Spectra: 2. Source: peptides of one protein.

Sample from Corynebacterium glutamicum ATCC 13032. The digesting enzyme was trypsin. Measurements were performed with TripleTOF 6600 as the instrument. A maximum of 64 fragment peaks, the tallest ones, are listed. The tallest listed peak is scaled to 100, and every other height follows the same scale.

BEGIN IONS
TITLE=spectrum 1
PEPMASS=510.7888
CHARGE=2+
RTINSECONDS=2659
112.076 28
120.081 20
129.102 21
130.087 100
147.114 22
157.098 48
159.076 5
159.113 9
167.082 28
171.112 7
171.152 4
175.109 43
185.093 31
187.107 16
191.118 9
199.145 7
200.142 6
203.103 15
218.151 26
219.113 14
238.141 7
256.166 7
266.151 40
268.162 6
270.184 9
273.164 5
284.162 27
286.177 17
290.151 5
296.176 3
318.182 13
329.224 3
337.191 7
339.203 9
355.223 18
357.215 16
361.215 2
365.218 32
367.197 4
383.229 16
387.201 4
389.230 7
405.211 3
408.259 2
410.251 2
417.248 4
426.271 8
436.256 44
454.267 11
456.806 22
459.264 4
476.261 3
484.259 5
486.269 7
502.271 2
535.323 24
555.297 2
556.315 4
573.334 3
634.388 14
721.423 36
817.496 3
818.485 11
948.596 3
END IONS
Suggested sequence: TTPSVVAFAK (prob. 99%)
Peak annotations: y1 147.114, y2 218.151, y3 365.218, y4 436.256, y5 535.323, y5++ 268.162, y6 634.388, y7 721.423, y7++ 361.215, y8 818.485, b2 203.103, y1-H2O 129.102, y1-NH3 130.087, b2-H2O 185.093, a2 175.109, parent-NH3++ 502.271, int. SV-CO 159.113, int. VA 171.112, int. SV 187.107, int. AF-CO 191.118, int. VV 199.145, int. AF 219.113, int. PSV-H2O 266.151, int. PSV 284.162, int. SVV 286.177, int. AFA 290.151, int. VAF 318.182, int. SVVA 357.215, int. PSVV 383.229, int. VVAF 417.248, int. PSVVA 454.267, imm F 120.081

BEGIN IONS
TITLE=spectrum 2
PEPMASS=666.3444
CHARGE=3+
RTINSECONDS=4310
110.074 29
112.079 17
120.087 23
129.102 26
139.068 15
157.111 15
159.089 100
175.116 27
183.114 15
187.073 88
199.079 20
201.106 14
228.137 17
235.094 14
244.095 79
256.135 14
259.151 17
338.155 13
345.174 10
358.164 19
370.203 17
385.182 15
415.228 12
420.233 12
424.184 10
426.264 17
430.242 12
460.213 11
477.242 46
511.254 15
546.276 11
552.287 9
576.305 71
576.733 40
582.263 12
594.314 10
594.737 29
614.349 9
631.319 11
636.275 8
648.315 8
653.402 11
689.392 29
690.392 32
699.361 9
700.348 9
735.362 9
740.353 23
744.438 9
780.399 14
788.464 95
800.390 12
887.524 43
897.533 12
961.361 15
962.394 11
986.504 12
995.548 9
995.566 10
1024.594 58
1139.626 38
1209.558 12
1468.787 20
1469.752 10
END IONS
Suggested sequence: DAGVSVSEIDHVVLVGGSTR (prob. 99%)
Peak annotations: y1 175.116, y5 477.242, y6 576.305, y7 689.392, y8 788.464, y9 887.524, y10 1024.594, y11 1139.626, y14 1468.787, b2 187.073, b3 244.095, b12 1209.558, y5-NH3 460.213, b6-H2O 511.254, b16-H2O++ 780.399, int. AGV 228.137, int. EID 358.164, imm H 110.074

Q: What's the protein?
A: Chaperone protein DnaK (dnaK, Q8NLY6).

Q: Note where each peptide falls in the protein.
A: TTPSVVAFAK (35-44), DAGVSVSEIDHVVLVGGSTR (299-318).

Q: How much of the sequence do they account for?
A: Covered residues: 30/618 (5%).